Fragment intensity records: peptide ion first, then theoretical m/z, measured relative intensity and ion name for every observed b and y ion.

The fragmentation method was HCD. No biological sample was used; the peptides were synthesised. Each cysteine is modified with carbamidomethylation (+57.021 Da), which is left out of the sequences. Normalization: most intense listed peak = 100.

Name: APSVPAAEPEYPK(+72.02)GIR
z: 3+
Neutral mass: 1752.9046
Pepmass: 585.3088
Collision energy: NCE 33
- 169.097:9 [b2]
- 175.119:22 [y1]
- 256.129:5 [b3]
- 288.203:4 [y2]
- 321.700:30 [y5++]
- 345.224:8 [y3]
- 355.198:12 [b4]
- 403.232:9 [y6++]
- 452.250:2 [b5]
- 516.280:14 [y8++]
- 523.287:8 [b6]
- 545.341:13 [y4]
- 594.325:8 [b7]
- 642.393:100 [y5]
- 700.364:1 [y12++]
- 705.351:7 [b13++]
- 723.367:16 [b8]
- 805.457:39 [y6]
- 934.499:11 [y7]
- 949.463:12 [b10]
- 1031.552:30 [y8]
- 1160.595:1 [y9]
- 1231.632:1 [y10]

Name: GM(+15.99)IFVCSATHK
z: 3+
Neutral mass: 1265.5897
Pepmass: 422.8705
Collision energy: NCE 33
- 147.113:100 [y1]
- 205.064:8 [b2]
- 284.172:11 [y2]
- 318.148:6 [b3]
- 352.163:14 [y6++]
- 385.219:10 [y3]
- 456.257:9 [y4]
- 475.232:23 [y8++]
- 543.289:14 [y5]

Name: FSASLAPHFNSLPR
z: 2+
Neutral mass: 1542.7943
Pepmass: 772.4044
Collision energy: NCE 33
- 175.119:4 [y1]
- 235.108:5 [b2]
- 272.172:5 [y2]
- 306.145:1 [b3]
- 385.256:1 [y3]
- 393.177:5 [b4]
- 435.733:15 [y7++]
- 472.288:3 [y4]
- 484.259:18 [y8++]
- 506.261:2 [b5]
- 519.778:4 [y9++]
- 576.320:2 [y10++]
- 577.298:3 [b6]
- 586.331:8 [y5]
- 619.836:3 [y11++]
- 655.354:1 [y12++]
- 698.870:3 [y13++]
- 733.399:13 [y6]
- 811.410:1 [b8]
- 870.458:9 [y7]
- 967.511:100 [y8]
- 1038.548:29 [y9]
- 1151.632:8 [y10]
- 1238.664:7 [y11]
- 1309.701:5 [y12]

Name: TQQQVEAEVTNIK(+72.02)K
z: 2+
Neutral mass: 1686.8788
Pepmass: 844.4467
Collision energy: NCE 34
- 147.113:75 [y1]
- 230.114:100 [b2]
- 347.229:63 [y2]
- 358.172:17 [b3]
- 460.313:13 [y3]
- 486.231:16 [b4]
- 574.356:20 [y4]
- 675.404:37 [y5]
- 774.472:20 [y6]
- 974.552:16 [y8]
- 1103.594:39 [y9]

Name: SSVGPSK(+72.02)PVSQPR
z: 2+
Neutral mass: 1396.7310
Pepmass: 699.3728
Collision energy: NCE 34
- 175.071:4 [b2]
- 175.119:7 [y1]
- 272.172:10 [y2]
- 274.140:1 [b3]
- 331.161:2 [b4]
- 342.195:2 [y6++]
- 400.230:3 [y3]
- 442.253:4 [y7++]
- 487.262:8 [y4]
- 534.296:17 [y9++]
- 562.807:8 [y10++]
- 586.331:2 [y5]
- 612.341:1 [y11++]
- 683.383:100 [y6]
- 715.362:1 [b7]
- 883.500:10 [y7]
- 970.532:11 [y8]
- 1067.584:26 [y9]
- 1124.606:30 [y10]
- 1223.674:2 [y11]

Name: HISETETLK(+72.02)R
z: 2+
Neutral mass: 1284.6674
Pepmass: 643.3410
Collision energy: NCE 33
- 175.119:42 [y1]
- 251.150:36 [b2]
- 338.182:8 [b3]
- 568.273:3 [b5]
- 589.367:7 [y4]
- 819.457:10 [y6]
- 948.500:8 [y7]
- 1035.532:100 [y8]
- 1148.616:24 [y9]